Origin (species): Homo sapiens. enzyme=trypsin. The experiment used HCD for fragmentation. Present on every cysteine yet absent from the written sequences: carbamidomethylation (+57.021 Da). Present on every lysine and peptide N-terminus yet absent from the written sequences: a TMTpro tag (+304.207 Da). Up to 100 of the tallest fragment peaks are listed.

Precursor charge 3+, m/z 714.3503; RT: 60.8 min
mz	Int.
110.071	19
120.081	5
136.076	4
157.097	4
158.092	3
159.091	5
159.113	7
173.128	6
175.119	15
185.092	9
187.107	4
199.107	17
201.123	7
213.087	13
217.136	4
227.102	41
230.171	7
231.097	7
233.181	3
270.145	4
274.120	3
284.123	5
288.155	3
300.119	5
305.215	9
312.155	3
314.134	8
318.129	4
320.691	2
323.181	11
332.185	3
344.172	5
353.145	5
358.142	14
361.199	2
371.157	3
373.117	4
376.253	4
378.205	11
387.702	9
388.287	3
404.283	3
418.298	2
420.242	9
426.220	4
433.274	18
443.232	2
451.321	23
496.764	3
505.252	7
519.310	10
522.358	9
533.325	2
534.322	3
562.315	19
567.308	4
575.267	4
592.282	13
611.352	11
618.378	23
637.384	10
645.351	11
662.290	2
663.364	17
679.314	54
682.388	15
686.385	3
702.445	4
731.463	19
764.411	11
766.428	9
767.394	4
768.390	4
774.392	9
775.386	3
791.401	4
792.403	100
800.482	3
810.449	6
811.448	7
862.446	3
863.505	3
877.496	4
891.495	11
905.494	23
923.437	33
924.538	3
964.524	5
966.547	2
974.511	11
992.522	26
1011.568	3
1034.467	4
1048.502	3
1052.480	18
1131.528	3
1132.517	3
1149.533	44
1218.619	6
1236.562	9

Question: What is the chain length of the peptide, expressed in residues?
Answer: The peptide is 16 residues long.

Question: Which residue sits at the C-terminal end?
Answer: It is arginine (R).

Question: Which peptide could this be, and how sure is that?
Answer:
* QETELSPEMISSGSWR [0.90]

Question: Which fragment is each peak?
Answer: int. SP-CO 157.097; y1-NH3 158.092; Imm-W 159.091; int. LS-CO 173.128; y1 175.119; int. SP 185.092; int. PE-CO 199.107; int. LS 201.123; int. ET-H2O 213.087; int. PE 227.102; int. ET 231.097; int. ISS-H2O 270.145; int. SW 274.120; int. ISS 288.155; cleaved tag 305.215; int. SPE 314.134; y2-NH3 344.172; int. PEM 358.142; y2 361.199; y7-H2O²⁺ 387.702; b1 433.274; y4 505.252; a2 534.322; b2 562.315; y10²⁺ 575.267; y5 592.282; b3-H2O 645.351; y6-NH3 662.290; b3 663.364; y6 679.314; a4 764.411; b4-H2O 774.392; b4-NH3 775.386; b4 792.403; a5 877.496; b5 905.494; y8 923.437; a6 964.524; b6-H2O 974.511; b6 992.522; y9-H2O 1034.467; y9 1052.480; y10-H2O 1131.528; y10-NH3 1132.517; y10 1149.533; b8 1218.619; y11 1236.562

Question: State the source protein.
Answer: Phenylalanine--tRNA ligase alpha subunit (FARSA, Q9Y285), residues 188 to 203.

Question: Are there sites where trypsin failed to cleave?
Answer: No missed sites.

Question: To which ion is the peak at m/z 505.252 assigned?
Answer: mz=505.252; ion=y4; description=the last 4 residues (GSWR), charge 1+

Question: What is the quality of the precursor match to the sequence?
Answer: Expected m/z 714.3550; deviation -6.6 ppm.